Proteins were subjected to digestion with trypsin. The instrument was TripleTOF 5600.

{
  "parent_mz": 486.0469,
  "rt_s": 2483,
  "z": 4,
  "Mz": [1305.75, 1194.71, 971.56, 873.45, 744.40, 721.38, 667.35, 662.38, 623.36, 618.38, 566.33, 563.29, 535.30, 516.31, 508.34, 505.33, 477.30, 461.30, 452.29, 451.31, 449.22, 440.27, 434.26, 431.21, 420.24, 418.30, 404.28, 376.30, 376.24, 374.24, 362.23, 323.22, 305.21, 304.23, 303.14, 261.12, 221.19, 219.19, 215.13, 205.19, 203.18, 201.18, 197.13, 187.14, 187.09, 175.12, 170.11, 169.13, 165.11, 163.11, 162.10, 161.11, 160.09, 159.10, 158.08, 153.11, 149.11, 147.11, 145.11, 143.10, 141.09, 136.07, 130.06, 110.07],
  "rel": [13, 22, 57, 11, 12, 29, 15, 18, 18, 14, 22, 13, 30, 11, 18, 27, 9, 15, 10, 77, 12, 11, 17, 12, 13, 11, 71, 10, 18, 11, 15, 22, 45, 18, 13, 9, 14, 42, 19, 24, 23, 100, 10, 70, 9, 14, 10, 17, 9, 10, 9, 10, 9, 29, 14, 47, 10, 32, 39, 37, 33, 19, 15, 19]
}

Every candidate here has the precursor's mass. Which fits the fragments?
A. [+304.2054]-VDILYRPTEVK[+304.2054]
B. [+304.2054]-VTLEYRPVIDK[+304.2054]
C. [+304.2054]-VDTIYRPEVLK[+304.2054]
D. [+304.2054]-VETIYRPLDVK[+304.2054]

B. In terms of matched b and y ions, the counts are 2 for A, 6 for B, 2 for C and 3 for D.

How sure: 0.99
Fragment matches:
m/z 136.07: Imm-Y
m/z 404.28: b1
m/z 451.31: y1
m/z 505.33: b2
m/z 566.33: y2
m/z 623.36: b8-NH3++
m/z 662.38: y8++
m/z 1194.71: y7
m/z 1305.75: y8-H2O